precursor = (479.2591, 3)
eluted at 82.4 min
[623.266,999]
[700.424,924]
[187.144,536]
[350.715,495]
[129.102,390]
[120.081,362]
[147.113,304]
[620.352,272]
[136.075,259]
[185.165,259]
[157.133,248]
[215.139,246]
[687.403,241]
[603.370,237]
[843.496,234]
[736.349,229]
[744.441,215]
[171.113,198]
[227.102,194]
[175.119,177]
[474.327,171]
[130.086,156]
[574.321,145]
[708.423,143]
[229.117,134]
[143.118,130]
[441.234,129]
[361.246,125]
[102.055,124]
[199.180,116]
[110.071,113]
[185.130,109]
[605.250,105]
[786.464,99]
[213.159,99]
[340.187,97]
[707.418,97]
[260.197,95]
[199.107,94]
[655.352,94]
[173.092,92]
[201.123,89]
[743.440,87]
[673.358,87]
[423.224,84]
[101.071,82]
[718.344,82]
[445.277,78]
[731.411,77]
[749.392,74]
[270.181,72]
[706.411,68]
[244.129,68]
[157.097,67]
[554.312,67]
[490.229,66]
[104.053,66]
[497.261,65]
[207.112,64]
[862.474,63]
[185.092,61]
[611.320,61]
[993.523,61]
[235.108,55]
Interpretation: TLVEMLEPYKGR [99%]
PTMs: none
Share of listed intensity explained: 19%
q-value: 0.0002
Protein: site-specific DNA-methyltransferase (adenine-specific) (hsdMp11, Q1M6U0)
Organism: Rhizobium johnstonii
Ion assignments:
[623.266,999] n/a
[700.424,924] n/a
[187.144,536] a2
[350.715,495] n/a
[129.102,390] n/a
[120.081,362] n/a
[147.113,304] n/a
[620.352,272] y5
[136.075,259] immonium Y
[185.165,259] n/a
[157.133,248] n/a
[215.139,246] b2
[687.403,241] n/a
[603.370,237] n/a
[843.496,234] n/a
[736.349,229] n/a
[744.441,215] n/a
[171.113,198] n/a
[227.102,194] n/a
[175.119,177] y1
[474.327,171] n/a
[130.086,156] n/a
[574.321,145] n/a
[708.423,143] n/a
[229.117,134] n/a
[143.118,130] n/a
[441.234,129] n/a
[361.246,125] n/a
[102.055,124] immonium E
[199.180,116] n/a
[110.071,113] n/a
[185.130,109] n/a
[605.250,105] n/a
[786.464,99] n/a
[213.159,99] n/a
[340.187,97] n/a
[707.418,97] n/a
[260.197,95] n/a
[199.107,94] n/a
[655.352,94] n/a
[173.092,92] n/a
[201.123,89] n/a
[743.440,87] n/a
[673.358,87] n/a
[423.224,84] y7-NH3^2
[101.071,82] n/a
[718.344,82] n/a
[445.277,78] n/a
[731.411,77] n/a
[749.392,74] y6
[270.181,72] n/a
[706.411,68] n/a
[244.129,68] n/a
[157.097,67] n/a
[554.312,67] n/a
[490.229,66] n/a
[104.053,66] immonium M
[497.261,65] y8^2
[207.112,64] n/a
[862.474,63] y7
[185.092,61] n/a
[611.320,61] y10^2
[993.523,61] y8
[235.108,55] n/a

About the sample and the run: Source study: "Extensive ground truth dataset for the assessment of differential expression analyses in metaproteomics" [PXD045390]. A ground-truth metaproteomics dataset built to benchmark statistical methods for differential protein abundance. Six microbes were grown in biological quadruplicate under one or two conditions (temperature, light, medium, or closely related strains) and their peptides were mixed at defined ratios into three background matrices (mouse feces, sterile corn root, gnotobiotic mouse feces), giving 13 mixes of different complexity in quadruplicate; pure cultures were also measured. Proteolytic enzyme: trypsin. Instrument = Orbitrap Exploris 480; fragmentation = HCD.